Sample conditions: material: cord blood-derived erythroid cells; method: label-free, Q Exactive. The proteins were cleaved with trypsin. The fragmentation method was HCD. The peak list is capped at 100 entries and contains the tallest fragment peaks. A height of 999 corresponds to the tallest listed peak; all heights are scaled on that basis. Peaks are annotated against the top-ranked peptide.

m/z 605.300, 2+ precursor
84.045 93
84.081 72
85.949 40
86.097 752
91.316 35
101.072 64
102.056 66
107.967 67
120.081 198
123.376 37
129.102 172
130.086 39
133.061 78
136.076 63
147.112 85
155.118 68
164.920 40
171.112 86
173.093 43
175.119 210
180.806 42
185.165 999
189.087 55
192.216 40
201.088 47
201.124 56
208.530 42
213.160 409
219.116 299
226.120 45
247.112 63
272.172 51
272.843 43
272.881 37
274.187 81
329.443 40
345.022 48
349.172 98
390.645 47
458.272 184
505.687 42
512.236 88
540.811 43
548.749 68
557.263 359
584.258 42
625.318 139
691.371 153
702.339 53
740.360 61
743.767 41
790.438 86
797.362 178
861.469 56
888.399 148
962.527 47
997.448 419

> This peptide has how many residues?
Length: 11 residues.

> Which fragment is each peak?
185.165  a2
86.097  imm L/I
997.448  y9
213.160  b2
797.362  y7
129.102  y1-H2O
625.318  y5
349.172  y3
84.045  imm E-H2O
512.236  y4
171.112  int(VA)
147.112  y1
84.081  imm K-NH3
102.056  imm E
136.076  imm Y
201.088  int(AE)
173.093  int(AE-CO)
130.086  y1-NH3

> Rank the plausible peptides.
LVAEGN[Deamidated]LYSDK (prob. 90%)